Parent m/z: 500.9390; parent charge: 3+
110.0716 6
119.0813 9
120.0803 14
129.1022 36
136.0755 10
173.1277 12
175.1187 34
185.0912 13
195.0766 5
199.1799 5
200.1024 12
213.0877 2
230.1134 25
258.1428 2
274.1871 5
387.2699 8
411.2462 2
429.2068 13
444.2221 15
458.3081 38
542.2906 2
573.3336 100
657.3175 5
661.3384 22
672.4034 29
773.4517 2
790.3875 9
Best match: TQAQIDATVDAIVR
Posterior probability: 99%
Mods: none; Chemical formula: C63H109N19O23; Monoisotopic mass: 1499.7944 Da; Mass error: +0.5 ppm; Bonds covered: 11 of 13; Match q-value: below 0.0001
Matched peaks:
175.1187 → y1
274.1871 → y2
387.2699 → y3
458.3081 → y4
573.3336 → y5
672.4034 → y6
773.4517 → y7
230.1134 → b2
429.2068 → b4
542.2906 → b5
657.3175 → b6
213.0877 → b2-NH3
200.1024 → internal-QA

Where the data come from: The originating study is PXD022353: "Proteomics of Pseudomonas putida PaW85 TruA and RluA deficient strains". Sample species: Pseudomonas putida KT2440. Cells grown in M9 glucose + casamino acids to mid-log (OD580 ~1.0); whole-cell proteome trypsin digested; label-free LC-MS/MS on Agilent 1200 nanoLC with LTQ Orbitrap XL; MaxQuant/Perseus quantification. Conditions of this sample: strain: PaW85 (KT2440 isogenic); material: whole cells; genotype: rluA deletion; medium: M9 glucose + casamino acids; time: mid-log phase. The digestion used trypsin. What were the spectra measured on? LTQ Orbitrap XL.